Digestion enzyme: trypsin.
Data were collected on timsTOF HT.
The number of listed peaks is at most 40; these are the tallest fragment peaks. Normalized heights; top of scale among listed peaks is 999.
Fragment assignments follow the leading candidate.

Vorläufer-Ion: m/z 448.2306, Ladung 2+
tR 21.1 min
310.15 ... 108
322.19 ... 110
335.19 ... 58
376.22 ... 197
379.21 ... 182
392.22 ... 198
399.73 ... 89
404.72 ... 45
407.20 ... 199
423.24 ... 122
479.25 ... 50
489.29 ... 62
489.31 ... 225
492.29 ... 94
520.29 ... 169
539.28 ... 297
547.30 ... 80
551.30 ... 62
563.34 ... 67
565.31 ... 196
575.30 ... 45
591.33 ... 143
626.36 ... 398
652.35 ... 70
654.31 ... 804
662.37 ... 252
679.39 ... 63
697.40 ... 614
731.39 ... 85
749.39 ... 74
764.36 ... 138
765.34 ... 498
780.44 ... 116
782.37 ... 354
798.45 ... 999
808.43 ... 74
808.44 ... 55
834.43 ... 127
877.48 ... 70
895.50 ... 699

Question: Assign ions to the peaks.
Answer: y3 335.19, y4 392.22, y5 539.28, y6 654.31, y7-H2O 764.36, y7-NH3 765.34, y7 782.37

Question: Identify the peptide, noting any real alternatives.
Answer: IQDFGSTK (99%)

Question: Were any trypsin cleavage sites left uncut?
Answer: None present.